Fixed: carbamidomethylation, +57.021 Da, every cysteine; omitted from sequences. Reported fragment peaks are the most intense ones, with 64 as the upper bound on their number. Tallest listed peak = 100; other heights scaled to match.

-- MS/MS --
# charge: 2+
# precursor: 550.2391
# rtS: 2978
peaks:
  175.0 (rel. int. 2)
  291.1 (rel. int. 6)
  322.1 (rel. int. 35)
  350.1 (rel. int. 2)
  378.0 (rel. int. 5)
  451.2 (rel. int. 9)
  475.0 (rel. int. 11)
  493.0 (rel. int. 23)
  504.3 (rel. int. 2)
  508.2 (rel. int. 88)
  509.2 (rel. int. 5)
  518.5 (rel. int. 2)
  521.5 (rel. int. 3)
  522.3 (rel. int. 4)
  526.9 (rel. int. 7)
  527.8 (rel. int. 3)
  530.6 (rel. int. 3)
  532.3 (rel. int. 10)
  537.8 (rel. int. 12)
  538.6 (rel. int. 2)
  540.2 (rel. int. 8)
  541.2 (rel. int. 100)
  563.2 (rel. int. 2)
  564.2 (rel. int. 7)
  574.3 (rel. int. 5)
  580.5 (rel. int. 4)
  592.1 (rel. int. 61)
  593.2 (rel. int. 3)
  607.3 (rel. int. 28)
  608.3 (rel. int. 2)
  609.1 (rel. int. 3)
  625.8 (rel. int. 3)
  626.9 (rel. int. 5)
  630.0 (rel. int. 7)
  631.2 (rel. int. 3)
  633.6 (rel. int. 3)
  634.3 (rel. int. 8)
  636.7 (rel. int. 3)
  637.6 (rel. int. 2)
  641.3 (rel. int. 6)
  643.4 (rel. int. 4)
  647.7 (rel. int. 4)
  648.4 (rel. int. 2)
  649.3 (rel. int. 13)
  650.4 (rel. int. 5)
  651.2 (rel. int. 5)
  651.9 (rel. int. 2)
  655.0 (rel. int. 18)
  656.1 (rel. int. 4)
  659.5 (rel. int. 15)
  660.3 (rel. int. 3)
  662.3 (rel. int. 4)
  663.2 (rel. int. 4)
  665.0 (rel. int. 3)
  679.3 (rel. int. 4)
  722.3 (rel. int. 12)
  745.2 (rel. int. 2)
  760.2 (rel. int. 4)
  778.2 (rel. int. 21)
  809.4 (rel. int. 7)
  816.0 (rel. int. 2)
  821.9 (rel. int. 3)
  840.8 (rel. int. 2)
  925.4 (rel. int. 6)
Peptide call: [Formyl]-FDSDVGEFR
Est. probability: 90%
Mods: formylation on the N-terminus
Neutral mass: 1098.464 Da
Order taken from the database: F1-D2
Assignments:
175.0: y1+
291.1: b2+
322.1: y2+
350.1: a3+
378.0: b3+
451.2: y3+
475.0: b4-H2O+
493.0: b4+
508.2: y4+
509.2: y4+ isotope
541.2: precursor-H2O++
574.3: b5-H2O+
592.1: b5+
593.2: b5+ isotope
607.3: y5+
608.3: y5+ isotope
649.3: b6+
650.4: b6+ isotope
722.3: y6+
760.2: b7-H2O+
778.2: b7+
809.4: y7+
925.4: b8+

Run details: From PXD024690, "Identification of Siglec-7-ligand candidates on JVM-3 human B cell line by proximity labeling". Organism(s): Homo sapiens. Recorded for this sample: strain: JVM-3; material: cells; treatment: Siglec-7-Fc bait; extract: streptavidin pull-down of proximity-biotinylated proteins. Cleavage enzyme: trypsin. Recorded with CID fragmentation (instrument: LTQ Orbitrap Elite). The fragment scans are low resolution (about ±0.5 m/z).